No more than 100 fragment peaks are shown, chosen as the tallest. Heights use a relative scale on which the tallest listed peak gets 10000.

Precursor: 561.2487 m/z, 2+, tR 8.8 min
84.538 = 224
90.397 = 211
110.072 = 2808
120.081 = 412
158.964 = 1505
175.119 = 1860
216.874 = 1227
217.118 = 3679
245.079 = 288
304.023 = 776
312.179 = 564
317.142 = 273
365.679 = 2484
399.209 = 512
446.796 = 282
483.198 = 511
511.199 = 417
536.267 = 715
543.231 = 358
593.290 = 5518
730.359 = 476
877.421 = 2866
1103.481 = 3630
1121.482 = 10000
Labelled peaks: 175.119 -> y1 | 312.179 -> y2 | 399.209 -> y3 | 536.267 -> y4 | 593.290 -> y5 | 730.359 -> y6 | 365.679 -> y6^2 | 877.421 -> y7 | 245.079 -> b2 | 511.199 -> b4-18 | 110.072 -> imm. H | 120.081 -> imm. F
Assignment: EDFHGHSHR (99%)
Chemical formula: C47H64N18O15 | Calculated mass: 1120.4799 Da | Precursor error: +2.7 ppm | Species: Homo sapiens | Neutral mass: 1120.483 Da | Residues whose order the peaks leave open: E1-D2

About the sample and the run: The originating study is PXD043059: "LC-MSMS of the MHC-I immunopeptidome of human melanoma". Derived from Homo sapiens. The sample: extract: MHC class I immunoprecipitated peptides. No protease digestion was performed before the peptides were measured. MS instrument: orbitrap.